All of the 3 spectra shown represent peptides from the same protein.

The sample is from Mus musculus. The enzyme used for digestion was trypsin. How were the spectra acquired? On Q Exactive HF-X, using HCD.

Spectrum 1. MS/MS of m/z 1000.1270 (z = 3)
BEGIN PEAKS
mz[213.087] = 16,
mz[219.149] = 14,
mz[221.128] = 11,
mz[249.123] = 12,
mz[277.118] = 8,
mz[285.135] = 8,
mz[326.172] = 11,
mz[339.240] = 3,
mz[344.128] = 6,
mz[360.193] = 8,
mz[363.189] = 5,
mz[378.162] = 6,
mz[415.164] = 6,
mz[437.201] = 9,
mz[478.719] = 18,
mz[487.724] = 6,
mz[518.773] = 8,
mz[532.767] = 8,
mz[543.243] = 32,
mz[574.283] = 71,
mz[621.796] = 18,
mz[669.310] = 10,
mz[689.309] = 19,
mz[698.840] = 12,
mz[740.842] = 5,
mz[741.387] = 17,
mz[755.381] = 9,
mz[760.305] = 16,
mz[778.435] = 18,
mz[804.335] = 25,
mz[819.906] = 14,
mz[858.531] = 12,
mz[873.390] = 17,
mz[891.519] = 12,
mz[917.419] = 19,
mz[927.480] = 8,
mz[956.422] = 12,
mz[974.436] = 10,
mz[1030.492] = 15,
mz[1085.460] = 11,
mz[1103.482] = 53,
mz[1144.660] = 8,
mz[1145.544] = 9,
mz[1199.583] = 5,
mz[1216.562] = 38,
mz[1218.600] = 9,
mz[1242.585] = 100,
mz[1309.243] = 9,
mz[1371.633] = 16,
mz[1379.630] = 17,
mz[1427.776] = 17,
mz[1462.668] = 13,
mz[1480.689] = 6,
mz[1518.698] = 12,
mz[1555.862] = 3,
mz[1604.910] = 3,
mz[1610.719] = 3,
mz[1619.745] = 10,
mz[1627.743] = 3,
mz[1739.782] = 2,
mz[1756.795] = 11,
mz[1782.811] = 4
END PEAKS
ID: HFTMNELTELYTFEPDLLDDPNSEK (prob. 0.99)
Assignments: 363.189 y3; 574.283 y5; 689.309 y6; 804.335 y7; 917.419 y8; 1030.492 y9; 1145.544 y10; 1242.585 y11; 621.796 y11++; 1371.633 y12; 1518.698 y13; 1619.745 y14; 1782.811 y15; 285.135 b2; 760.305 b6; 873.390 b7; 437.201 b7++; 974.436 b8; 487.724 b8++; 1103.482 b9; 1216.562 b10; 1379.630 b11; 1480.689 b12; 740.842 b12++; 1627.743 b13; 1756.795 b14; 956.422 b8-H2O; 478.719 b8-H2O++; 1085.460 b9-H2O; 543.243 b9-H2O++; 1462.668 b12-H2O; 1610.719 b13-NH3; 1739.782 b14-NH3; 213.087 internal-PD; 221.128 internal-FT-CO; 249.123 internal-FT; 277.118 internal-FE; 326.172 internal-PDL; 669.310 internal-PDLLDD

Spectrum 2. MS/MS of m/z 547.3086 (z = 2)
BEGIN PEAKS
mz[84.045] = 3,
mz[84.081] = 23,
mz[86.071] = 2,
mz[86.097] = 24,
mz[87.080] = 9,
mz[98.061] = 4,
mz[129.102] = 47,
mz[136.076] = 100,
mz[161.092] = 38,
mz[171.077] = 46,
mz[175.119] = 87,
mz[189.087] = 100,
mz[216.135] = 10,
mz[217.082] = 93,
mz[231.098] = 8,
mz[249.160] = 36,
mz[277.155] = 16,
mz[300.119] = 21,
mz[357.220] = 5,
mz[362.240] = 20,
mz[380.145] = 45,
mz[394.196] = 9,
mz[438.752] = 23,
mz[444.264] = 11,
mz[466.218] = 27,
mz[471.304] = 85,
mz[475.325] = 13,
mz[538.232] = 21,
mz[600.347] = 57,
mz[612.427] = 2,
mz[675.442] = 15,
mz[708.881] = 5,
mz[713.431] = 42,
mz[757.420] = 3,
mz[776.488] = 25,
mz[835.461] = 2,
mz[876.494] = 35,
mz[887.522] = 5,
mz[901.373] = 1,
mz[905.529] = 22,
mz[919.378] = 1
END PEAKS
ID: STETSIISKK (prob. 0.99)
Assignments: 362.240 y3; 475.325 y4; 675.442 y6; 776.488 y7; 905.529 y8; 189.087 b2; 129.102 y1-H2O; 887.522 y8-H2O; 444.264 y8-H2O++; 171.077 b2-H2O; 300.119 b3-H2O; 161.092 a2; 84.045 immonium E-H2O; 84.081 immonium K-NH3; 86.097 immonium L/I
Another precursor seems to contribute: SEYIEPAKR [z=2] - 175.119 y1; 217.082 b2; 380.145 b3; 471.304 y4; 600.347 y5; 713.431 y6; 876.494 y7

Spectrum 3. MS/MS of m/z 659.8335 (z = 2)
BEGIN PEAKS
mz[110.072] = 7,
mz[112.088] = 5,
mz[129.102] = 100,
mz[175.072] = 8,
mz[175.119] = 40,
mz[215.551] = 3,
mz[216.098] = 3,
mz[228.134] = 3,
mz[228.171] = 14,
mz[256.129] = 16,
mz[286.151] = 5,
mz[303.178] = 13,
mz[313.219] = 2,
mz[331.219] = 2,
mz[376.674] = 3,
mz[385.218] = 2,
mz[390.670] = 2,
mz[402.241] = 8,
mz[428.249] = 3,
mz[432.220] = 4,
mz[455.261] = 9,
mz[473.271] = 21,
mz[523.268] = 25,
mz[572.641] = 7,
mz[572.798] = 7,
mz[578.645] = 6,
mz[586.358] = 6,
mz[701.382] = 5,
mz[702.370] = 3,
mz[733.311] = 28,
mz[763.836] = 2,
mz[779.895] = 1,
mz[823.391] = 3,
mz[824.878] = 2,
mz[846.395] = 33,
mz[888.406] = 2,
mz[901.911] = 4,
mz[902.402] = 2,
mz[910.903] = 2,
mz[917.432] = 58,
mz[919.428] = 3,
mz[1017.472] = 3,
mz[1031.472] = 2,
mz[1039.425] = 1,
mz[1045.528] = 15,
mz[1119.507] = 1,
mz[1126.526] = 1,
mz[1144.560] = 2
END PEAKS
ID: SSVKAIDGEEQR (prob. 0.99)
Assignments: 175.119 y1; 303.178 y2; 432.220 y3; 733.311 y6; 846.395 y7; 917.432 y8; 1045.528 y9; 523.268 y9++; 572.798 y10++; 175.072 b2; 473.271 b5; 586.358 b6; 701.382 b7; 1144.560 b11; 286.151 y2-NH3; 256.129 b3-H2O; 455.261 b5-H2O; 1126.526 b11-H2O; 228.171 internal-VK; 428.249 internal-KAID; 112.088 immonium R-NH3

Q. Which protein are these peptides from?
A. Transcriptional regulator ATRX (Atrx, Q61687).